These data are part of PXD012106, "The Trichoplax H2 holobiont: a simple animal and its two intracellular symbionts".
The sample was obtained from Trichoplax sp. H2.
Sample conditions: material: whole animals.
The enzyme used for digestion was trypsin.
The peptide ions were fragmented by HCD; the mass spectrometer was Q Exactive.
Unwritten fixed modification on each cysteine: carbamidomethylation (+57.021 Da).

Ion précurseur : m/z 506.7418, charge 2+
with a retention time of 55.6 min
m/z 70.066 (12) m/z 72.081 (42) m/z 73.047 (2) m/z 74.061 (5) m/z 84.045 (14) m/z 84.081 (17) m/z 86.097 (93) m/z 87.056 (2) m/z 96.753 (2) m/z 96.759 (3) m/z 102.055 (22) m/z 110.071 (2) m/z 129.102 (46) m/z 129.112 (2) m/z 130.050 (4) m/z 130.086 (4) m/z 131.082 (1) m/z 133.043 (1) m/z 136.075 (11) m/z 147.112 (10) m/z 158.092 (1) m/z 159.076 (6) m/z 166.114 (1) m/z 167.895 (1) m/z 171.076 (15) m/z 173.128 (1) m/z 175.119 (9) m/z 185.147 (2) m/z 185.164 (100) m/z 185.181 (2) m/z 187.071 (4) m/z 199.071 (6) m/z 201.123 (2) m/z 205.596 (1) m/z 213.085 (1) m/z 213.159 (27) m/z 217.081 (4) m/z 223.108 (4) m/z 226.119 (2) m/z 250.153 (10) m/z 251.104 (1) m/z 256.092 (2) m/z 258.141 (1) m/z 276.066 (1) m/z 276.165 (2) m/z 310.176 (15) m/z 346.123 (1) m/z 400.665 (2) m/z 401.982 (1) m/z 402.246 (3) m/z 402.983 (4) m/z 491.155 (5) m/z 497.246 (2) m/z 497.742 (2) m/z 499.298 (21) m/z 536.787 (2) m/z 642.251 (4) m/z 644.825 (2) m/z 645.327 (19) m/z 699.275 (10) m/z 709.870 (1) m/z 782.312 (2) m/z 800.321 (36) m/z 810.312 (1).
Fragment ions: 147.112 (y1) | 310.176 (y2) | 642.251 (y5) | 699.275 (y6) | 800.321 (y7) | 400.665 (y7^2) | 213.159 (b2) | 129.102 (y1-18) | 130.086 (y1-17) | 782.312 (y7-18) | 185.164 (a2) | 131.082 (TG-28 internal) | 159.076 (TG internal) | 173.128 (VT-28 internal) | 201.123 (VT internal) | 276.066 (CD internal) | 72.081 (immonium V) | 74.061 (immonium T) | 84.081 (immonium K-17) | 86.097 (immonium L/I) | 133.043 (immonium C(cam)) | 136.075 (immonium Y)
Shortlist: {"LVTGGCDYK": 0.99}
Modified residues: only the fixed ones | Mass error: -0.5 ppm | Protein match: Protein SEC13 homolog (TRIADDRAFT_24138, B3RUX0) | Protein positions: 180-188 | Neutral mass: 1011.469 Da | Order taken from the database: L1-V2, G5-D7